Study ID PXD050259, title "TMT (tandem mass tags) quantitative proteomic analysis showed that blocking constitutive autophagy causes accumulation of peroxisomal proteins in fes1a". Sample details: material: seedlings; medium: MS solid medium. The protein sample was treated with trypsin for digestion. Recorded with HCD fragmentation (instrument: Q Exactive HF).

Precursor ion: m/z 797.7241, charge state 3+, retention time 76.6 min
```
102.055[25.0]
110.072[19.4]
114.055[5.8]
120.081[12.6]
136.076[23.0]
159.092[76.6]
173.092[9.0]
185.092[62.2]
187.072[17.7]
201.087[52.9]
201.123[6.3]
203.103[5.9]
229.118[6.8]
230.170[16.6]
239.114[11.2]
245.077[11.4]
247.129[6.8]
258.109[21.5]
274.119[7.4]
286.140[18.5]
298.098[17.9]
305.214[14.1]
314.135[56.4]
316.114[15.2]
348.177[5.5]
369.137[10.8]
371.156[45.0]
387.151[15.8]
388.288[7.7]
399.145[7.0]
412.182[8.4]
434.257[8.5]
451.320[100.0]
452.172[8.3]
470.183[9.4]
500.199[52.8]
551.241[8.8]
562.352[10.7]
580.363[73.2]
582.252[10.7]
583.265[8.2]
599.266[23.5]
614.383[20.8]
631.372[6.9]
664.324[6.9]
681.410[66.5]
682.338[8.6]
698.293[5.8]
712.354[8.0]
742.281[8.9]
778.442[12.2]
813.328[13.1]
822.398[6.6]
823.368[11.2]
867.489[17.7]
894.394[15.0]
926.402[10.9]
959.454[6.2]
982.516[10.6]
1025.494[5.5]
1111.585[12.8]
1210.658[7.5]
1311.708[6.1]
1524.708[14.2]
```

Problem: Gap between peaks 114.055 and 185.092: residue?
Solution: The residue matching the gap of 71.037 is alanine (A), residue mass 71.037.

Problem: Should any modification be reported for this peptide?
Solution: Yes, the peptide has acetylation on the N-terminus, carbamidomethylation on C9 and a TMTpro tag on K18.

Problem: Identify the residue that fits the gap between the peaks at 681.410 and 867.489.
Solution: Here the gap is 186.079, a match for tryptophan (W) with its residue mass of 186.079.

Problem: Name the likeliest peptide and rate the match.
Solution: [Acetyl]-AAEGEVIAC[Carbamidomethyl]HTVEDWTEK[TMTpro], 99%

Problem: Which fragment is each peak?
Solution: [(451.320, "y1"), (580.363, "y2"), (681.410, "y3"), (867.489, "y4"), (982.516, "y5"), (114.055, "b1"), (185.092, "b2"), (314.135, "b3"), (371.156, "b4"), (500.199, "b5"), (599.266, "b6"), (712.354, "b7"), (562.352, "y2-H2O"), (286.140, "a3"), (173.092, "int(AE-CO)"), (187.072, "int(EG)"), (201.087, "int(AE)"), (201.123, "int(TV)"), (229.118, "int(EV)"), (239.114, "int(HT)"), (245.077, "int(ED)"), (258.109, "int(AEG)"), (298.098, "int(C[Carbamidomethyl]H)"), (316.114, "int(EGE)"), (369.137, "int(AC[Carbamidomethyl]H)"), (387.151, "int(AEGE)"), (399.145, "int(C[Carbamidomethyl]HT)"), (470.183, "int(AC[Carbamidomethyl]HT)"), (102.055, "imm E"), (110.072, "imm H"), (159.092, "imm W"), (305.214, "whole tag")]

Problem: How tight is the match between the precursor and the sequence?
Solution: The theoretical value, m/z 797.7201, yields a relative error of +5.0 ppm.